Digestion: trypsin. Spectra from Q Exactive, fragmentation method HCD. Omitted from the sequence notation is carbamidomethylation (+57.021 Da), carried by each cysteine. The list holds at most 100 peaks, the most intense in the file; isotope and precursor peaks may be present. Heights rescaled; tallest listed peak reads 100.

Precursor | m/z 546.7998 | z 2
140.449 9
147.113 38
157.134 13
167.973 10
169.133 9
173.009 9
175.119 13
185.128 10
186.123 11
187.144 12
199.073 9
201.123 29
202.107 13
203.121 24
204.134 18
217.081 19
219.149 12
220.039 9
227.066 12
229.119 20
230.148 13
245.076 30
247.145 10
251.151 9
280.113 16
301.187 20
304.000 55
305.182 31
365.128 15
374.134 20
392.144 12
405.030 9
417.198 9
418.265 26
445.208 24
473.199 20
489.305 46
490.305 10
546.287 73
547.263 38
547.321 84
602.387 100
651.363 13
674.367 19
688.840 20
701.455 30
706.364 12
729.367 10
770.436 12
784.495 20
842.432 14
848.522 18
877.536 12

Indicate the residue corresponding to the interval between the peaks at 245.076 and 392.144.
gap=147.068; residue=phenylalanine (F); residue mass=147.068

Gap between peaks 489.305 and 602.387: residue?
For a gap of 113.082, the match is leucine or isoleucine (L/I), with residue mass 113.084.

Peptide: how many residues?
Length: 10 residues.

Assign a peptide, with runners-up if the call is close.
#1 EDFVLAITGK (high, 99%)

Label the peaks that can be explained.
602.387 [y6], 489.305 [y5], 147.113 [y1], 305.182 [y3], 245.076 [b2], 701.455 [y7], 418.265 [y4], 473.199 [b4-H2O], 374.134 [b3-H2O], 217.081 [a2], 848.522 [y8], 204.134 [y2], 157.134 [internal-LA-CO], 227.066 [b2-H2O], 392.144 [b3], 219.149 [internal-FV-CO], 186.123 [y2-H2O], 490.305 [y5 isotope], 185.128 [internal-LA], 247.145 [internal-FV]